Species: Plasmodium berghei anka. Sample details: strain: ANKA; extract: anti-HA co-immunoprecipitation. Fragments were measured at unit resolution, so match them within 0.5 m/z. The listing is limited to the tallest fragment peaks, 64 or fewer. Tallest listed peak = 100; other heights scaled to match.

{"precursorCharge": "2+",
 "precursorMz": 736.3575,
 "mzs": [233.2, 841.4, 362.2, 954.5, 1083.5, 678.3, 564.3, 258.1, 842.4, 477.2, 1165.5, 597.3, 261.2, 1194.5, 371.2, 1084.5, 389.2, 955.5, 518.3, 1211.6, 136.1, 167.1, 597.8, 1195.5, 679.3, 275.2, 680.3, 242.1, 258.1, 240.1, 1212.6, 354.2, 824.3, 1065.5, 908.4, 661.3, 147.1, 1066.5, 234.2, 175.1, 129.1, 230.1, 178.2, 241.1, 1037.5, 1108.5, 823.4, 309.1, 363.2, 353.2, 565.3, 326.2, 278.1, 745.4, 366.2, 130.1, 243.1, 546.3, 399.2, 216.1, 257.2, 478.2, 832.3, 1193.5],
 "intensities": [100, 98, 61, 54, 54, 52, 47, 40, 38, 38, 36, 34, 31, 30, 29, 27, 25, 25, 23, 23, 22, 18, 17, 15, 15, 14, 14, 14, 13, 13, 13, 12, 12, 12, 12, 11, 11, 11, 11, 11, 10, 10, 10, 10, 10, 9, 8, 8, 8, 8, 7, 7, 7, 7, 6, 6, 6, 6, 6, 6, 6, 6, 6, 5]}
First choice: KIEFLNS[Phospho]QNGNK
Certainty: 99%
Other contenders: none found
Mods: phosphorylation on S7
Elemental formula: C60H99N18O23P
Calculated mass: 1470.6868 Da
Bonds covered: 7 of 11
Neutral mass: 1470.700 Da
Interpreted peaks:
- y1-H2O, 129.1
- y1, 147.1
- b2, 242.1
- y2, 261.2
- b3-H2O, 353.2
- b3-NH3, 354.2
- b3, 371.2
- b4, 518.3
- b6, 745.4
- y7-H2O, 823.4
- y7-NH3, 824.3
- y7, 841.4
- y7 iso1, 842.4
- y8, 954.5
- y8 iso1, 955.5
- b10-H2O, 1193.5
- b10-NH3, 1194.5
- b10-NH3 iso1, 1195.5
- b10, 1211.6